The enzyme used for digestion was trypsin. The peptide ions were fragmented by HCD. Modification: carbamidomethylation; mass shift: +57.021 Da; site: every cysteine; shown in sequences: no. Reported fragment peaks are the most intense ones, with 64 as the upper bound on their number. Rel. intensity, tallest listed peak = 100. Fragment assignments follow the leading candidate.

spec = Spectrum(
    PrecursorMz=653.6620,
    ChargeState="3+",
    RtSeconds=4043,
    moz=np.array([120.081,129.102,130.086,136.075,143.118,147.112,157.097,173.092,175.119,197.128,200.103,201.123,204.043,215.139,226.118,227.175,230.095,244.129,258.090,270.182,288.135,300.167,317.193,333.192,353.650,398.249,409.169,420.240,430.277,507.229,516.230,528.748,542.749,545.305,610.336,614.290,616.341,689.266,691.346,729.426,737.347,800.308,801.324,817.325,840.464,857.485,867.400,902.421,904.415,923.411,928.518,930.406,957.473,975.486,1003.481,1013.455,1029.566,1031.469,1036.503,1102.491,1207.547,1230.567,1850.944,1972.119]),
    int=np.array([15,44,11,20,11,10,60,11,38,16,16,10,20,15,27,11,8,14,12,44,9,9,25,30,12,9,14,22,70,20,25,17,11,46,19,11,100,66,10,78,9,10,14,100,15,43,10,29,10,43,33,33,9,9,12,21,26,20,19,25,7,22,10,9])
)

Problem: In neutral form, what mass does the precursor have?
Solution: 1957.964 Da, where the mass equals 3 times (m/z − 1.00728).

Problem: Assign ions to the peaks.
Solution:
y1	175.119
y3	317.193
y4	430.277
y5	545.305
y6	616.341
y7	729.426
y8	857.485
y9	928.518
y10	1029.566
b1	204.043
b5	689.266
b6	817.325
b6^2+	409.169
b7	930.406
b8	1031.469
b8^2+	516.230
b9	1102.491
b10	1230.567
y3-NH3	300.167
y8-NH3	840.464
y8-H2O^2+	420.240
b6-NH3	800.308
b8-H2O	1013.455
b8-H2O^2+	507.229
b9-H2O^2+	542.749
internal TA	173.092
internal LT-H2O	197.128
internal AQ	200.103
internal LT	215.139

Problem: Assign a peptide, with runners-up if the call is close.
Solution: (carb)-CDRVDQLTAQLADLAAR, 0.99